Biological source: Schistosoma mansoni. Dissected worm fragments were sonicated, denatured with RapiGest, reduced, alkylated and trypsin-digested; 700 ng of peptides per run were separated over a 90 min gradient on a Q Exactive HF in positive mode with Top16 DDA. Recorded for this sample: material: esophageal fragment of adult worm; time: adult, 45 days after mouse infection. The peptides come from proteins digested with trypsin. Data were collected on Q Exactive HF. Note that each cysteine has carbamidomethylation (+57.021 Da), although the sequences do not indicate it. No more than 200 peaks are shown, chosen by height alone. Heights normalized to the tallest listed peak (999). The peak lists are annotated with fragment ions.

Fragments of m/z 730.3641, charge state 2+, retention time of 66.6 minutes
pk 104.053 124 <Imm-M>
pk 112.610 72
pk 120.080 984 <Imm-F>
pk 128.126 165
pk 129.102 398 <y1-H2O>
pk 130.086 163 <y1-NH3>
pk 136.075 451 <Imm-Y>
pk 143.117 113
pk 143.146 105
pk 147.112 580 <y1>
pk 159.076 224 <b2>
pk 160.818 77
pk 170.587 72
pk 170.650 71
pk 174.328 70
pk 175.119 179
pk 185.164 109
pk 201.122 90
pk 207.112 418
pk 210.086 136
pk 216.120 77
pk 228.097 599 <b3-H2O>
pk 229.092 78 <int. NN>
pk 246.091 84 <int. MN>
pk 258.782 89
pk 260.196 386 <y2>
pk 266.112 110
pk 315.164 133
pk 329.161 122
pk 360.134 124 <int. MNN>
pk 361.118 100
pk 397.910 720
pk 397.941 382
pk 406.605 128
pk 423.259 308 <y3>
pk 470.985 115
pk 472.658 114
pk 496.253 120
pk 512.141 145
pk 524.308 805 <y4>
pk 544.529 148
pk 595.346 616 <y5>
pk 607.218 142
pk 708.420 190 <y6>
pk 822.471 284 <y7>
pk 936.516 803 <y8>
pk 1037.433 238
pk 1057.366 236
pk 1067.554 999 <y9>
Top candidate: GTSFMNNLATYIK
Conf.: 99%
Also possible: none
Precursor error: -2.8 ppm
Intensity explained: 63%
Bond coverage: 10 of 12
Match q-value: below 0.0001
Neutral mass: 1458.714 Da